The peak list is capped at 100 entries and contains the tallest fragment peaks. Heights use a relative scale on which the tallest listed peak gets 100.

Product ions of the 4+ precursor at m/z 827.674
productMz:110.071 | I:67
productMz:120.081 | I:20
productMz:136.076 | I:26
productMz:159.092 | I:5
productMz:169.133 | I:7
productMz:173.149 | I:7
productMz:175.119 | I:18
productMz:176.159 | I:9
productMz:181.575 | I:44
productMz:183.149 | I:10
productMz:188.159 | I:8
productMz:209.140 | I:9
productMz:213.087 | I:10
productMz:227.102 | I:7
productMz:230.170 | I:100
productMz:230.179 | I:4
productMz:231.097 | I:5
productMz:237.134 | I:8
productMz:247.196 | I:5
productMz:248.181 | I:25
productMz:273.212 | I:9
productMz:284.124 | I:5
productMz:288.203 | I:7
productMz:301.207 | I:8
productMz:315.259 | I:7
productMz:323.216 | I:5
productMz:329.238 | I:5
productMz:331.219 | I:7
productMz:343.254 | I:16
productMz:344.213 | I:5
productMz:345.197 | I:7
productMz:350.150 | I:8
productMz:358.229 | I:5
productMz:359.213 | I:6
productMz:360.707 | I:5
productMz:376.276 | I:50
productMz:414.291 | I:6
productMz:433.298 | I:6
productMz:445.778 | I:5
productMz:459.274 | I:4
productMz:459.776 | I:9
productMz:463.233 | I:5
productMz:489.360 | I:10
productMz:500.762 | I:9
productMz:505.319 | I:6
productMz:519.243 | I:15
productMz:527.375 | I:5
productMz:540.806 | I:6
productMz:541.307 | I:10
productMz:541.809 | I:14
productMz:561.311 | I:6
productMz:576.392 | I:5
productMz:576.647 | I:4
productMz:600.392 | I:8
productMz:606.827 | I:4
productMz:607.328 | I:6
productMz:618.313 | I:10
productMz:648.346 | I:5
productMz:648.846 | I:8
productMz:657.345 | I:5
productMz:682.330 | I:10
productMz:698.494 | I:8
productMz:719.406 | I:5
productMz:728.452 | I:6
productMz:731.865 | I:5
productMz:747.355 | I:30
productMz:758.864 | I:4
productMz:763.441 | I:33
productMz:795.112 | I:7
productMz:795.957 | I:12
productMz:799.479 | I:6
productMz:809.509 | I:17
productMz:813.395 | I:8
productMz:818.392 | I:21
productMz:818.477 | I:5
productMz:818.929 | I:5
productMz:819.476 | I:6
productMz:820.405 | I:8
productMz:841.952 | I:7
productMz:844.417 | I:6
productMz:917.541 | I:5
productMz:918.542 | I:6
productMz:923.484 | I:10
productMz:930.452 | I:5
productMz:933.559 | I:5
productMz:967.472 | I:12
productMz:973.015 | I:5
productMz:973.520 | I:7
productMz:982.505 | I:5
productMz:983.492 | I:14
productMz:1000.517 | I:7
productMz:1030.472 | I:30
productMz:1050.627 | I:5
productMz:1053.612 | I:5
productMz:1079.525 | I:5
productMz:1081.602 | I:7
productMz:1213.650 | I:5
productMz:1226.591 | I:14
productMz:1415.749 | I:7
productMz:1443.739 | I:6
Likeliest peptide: (+229.16)-C(+57.02)EVEAPDPVHVYWLLNGVPVQDTERR, probability 0.99
Modified residues: a TMT 6/10/11-plex tag on the N-terminus and carbamidomethylation on C1
Intensity explained: 41%
Bond coverage: 13 of 25
Species: Mus musculus
Precursor neutral mass: 3306.667 Da
Residues the ladder does not order: C1-E2, P6-D7, P8-V9, W13-V18, P19-D22, T23-E24
Labelled peaks: 110.071 (imm. H); 136.076 (imm. Y); 159.092 (imm. W); 175.119 (y1); 230.170 (whole tag); 284.124 (int. APD); 331.219 (y2); 463.233 (int. YWL); 500.762 (y8++); 519.243 (b2); 561.311 (y4); 618.313 (b3); 682.330 (b10++); 731.865 (b11++); 747.355 (b4); 813.395 (b12++); 818.392 (b5); 841.952 (y14++); 923.484 (y15++); 973.015 (y16++); 973.520 (y16++ isotope); 982.505 (y8-H2O); 983.492 (y8-NH3); 1000.517 (y8); 1030.472 (b7); 1226.591 (b9)

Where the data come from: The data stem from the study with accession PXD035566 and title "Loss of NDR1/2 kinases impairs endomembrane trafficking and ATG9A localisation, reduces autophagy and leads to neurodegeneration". Biological source: Mus musculus. The peptides result from digestion with trypsin. The fragmentation method was HCD, and the measurements were made on Orbitrap Eclipse.